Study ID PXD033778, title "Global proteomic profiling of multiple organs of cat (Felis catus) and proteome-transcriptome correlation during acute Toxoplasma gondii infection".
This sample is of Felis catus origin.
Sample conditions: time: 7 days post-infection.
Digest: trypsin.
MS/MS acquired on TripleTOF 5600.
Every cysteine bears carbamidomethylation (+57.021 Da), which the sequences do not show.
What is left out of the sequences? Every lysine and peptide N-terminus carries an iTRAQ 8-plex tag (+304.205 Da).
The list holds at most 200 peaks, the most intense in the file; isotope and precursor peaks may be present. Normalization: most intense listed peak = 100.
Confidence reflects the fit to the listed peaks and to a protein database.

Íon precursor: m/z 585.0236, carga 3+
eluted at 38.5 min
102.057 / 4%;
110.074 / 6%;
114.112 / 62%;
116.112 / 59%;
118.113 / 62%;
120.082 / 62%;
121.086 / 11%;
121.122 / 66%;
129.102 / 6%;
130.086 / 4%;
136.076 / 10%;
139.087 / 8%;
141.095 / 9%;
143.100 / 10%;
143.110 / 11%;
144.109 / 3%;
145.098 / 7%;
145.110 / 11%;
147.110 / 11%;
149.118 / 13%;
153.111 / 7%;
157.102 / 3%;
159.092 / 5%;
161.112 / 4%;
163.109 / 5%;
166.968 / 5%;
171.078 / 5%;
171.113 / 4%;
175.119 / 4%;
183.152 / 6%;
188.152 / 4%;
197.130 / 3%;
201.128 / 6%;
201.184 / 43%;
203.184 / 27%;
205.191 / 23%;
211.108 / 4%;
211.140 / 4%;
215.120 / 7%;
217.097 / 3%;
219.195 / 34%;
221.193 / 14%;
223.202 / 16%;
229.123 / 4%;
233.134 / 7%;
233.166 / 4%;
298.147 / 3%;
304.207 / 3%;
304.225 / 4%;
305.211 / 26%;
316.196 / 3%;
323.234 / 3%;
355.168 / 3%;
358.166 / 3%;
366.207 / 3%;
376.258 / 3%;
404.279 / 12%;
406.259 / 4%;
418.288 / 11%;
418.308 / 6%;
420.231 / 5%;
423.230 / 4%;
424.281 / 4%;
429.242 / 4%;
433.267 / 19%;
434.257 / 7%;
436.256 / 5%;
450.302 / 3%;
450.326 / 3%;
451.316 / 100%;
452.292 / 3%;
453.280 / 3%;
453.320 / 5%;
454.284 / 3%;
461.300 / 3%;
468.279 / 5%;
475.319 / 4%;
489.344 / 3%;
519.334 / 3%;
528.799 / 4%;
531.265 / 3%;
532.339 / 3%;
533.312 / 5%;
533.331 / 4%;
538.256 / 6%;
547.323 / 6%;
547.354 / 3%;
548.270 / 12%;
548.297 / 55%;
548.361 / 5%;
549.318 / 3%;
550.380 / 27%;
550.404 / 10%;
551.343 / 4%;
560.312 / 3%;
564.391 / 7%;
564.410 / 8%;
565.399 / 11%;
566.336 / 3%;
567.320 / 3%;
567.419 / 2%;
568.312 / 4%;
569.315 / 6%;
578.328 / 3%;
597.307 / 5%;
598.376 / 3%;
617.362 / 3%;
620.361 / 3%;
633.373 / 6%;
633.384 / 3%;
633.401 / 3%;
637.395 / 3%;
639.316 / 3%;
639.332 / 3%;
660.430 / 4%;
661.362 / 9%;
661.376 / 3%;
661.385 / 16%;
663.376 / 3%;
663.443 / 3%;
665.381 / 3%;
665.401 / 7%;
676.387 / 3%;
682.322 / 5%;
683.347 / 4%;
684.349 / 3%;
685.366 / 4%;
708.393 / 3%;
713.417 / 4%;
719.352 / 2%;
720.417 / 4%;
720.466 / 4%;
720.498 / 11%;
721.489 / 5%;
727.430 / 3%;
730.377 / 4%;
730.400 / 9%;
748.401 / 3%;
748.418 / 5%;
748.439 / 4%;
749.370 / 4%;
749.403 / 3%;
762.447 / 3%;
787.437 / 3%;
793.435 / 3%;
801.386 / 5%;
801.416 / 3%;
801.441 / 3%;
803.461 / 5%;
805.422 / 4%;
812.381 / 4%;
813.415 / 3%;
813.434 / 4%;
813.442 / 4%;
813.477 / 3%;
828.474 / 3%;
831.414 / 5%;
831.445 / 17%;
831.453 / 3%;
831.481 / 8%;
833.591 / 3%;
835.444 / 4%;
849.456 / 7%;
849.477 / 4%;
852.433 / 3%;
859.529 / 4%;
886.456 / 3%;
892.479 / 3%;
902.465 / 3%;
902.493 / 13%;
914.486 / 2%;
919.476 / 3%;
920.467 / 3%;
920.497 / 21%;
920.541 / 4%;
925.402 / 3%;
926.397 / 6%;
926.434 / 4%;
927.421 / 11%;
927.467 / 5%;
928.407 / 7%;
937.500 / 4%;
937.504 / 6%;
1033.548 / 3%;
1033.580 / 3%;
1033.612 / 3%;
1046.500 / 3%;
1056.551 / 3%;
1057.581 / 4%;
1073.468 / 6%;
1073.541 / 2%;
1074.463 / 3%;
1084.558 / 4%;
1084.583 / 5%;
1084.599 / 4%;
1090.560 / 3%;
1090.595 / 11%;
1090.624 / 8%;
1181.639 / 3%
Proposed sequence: QDLSTALGLVK
Match probability: 0.99
Modifications: only the fixed ones
Share of listed intensity explained: 38%
Protein: Rho guanine nucleotide exchange factor 2 (ARHGEF2, A0ABI7XCH7)
Position in protein: 609-619
Observed mass: 1752.049 Da
Annotation:
y1	451.316
y2	550.380
y4	720.498
b1	433.267
b2	548.297
b3	661.385
b4	748.418
b5	849.456
b6	920.497
b7	1033.580
b8	1090.595
b2-17	531.265
b4-18	730.400
b5-18	831.445
b6-18	902.493
a3	633.384
a4	720.417
intact tag	305.211
reporter ion	114.112
reporter ion	116.112
reporter ion	118.113
reporter ion	121.122